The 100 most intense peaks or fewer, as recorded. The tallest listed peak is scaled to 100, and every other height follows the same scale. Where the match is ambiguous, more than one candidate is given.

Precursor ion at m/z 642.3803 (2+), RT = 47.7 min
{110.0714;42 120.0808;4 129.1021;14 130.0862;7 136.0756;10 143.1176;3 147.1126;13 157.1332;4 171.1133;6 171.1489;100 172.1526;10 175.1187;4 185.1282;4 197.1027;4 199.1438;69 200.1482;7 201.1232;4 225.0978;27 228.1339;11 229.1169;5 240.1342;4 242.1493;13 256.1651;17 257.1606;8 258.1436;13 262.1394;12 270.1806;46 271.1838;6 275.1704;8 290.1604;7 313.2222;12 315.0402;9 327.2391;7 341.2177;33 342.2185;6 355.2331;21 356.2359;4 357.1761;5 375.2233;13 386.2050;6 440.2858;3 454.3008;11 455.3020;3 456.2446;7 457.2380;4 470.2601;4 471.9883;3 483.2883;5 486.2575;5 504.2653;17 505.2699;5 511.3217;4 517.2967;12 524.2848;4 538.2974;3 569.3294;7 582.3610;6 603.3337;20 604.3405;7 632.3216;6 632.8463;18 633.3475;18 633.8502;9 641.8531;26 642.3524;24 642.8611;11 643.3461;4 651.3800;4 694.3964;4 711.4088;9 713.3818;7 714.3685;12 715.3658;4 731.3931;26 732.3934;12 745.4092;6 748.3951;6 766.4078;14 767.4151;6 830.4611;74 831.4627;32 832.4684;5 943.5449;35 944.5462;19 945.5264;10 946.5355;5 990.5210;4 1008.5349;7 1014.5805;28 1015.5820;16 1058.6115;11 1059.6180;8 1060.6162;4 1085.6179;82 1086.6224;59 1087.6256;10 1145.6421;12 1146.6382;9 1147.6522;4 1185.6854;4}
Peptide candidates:
  VVAAIVQVEIDK, firm, 99%
Calculated monoisotopic mass: 1282.7497 Da; Error: -2.8 ppm; Cleavages seen: 10 of 11; Protein match: Solute carrier family 15 member 1 (SLC15A1, P46059); Residues: 373-384; Measured neutral mass: 1282.746 Da; Residues the ladder does not order: none
Fragment assignments:
129.1021  y1-18
130.0862  y1-17
143.1176  internal-VA-28
147.1126  y1
157.1332  internal-AI-28
171.1133  internal-VA
171.1489  a2
172.1526  a2 isotope
185.1282  internal-AI
199.1438  b2
200.1482  b2 isotope
201.1232  internal-VE-28
228.1339  internal-VQ
229.1169  internal-VE
242.1493  internal-VAA
256.1651  internal-AAI
262.1394  y2
270.1806  b3
271.1838  b3 isotope
313.2222  a4
341.2177  b4
342.2185  b4 isotope
355.2331  internal-VAAI
356.2359  internal-VAAI isotope
357.1761  internal-QVE
375.2233  y3
440.2858  internal-IVQV
454.3008  b5
455.3020  b5 isotope
456.2446  internal-VQVE
470.2601  internal-QVEI
486.2575  y4-18
504.2653  y4
505.2699  y4 isotope
603.3337  y5
604.3405  y5 isotope
713.3818  y6-18
714.3685  y6-17
715.3658  y6-17 isotope
731.3931  y6
732.3934  y6 isotope
830.4611  y7
831.4627  y7 isotope
832.4684  y7 2nd isotope
943.5449  y8
944.5462  y8 isotope
1014.5805  y9
1015.5820  y9 isotope
1085.6179  y10
1086.6224  y10 isotope
1087.6256  y10 2nd isotope

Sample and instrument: Sample from Homo sapiens. Peptides were fragmented with HCD.